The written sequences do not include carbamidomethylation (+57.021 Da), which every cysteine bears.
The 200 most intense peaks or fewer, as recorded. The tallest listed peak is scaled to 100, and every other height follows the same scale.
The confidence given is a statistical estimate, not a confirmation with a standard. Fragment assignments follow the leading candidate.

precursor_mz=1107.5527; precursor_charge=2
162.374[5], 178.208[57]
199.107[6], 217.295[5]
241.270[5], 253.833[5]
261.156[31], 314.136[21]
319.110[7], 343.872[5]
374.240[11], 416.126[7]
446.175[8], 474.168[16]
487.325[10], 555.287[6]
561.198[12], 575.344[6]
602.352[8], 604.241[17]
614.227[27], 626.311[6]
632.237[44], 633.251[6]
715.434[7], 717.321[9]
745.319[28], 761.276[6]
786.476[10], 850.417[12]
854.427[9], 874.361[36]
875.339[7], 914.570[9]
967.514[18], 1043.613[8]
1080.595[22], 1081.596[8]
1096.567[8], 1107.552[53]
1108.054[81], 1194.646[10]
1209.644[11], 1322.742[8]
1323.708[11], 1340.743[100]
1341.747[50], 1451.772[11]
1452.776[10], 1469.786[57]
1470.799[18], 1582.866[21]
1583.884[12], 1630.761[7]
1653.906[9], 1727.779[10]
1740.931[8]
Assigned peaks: y2 at 261.16; y3 at 374.24; y4 at 487.33; y5 at 602.35; y6 at 715.43; y7 at 786.48; y8 at 914.57; y9 at 1043.61; y12 at 1340.74; y13 at 1469.79; y14 at 1582.87; y15 at 1653.91; y16 at 1740.93; b2 at 199.11; b3 at 314.14; b4 at 474.17; b5 at 561.20; b6 at 632.24; b7 at 745.32; b8 at 874.36; b16 at 1727.78; y12-H2O at 1322.74; y12-NH3 at 1323.71; y13-H2O at 1451.77; b6-H2O at 614.23; a6 at 604.24; a7 at 717.32; prec^2+ at 1107.55; internal PEAEKA at 626.31; prec^2+ M+1 at 1108.05; y12 M+1 at 1341.75; y13-H2O M+1 at 1452.78; y13 M+1 at 1470.80
ID: PTDCSAIEPEAEKALDLINK
Probability: 99%
Modified residues: only the fixed ones
Calculated monoisotopic mass: 2213.0886 Da
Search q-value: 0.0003
Specificity: one end was not made by the enzyme
Residues whose order the peaks leave open: P1-T2, P9-A11, N19-K20

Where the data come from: Sampled organism(s): Macaca mulatta. Recorded for this sample: material: depleted plasma; health: cortical injury of primary motor cortex; time: 14 days after injury (before second infusion). Protease: trypsin. Acquisition: HCD on Orbitrap Fusion Lumos.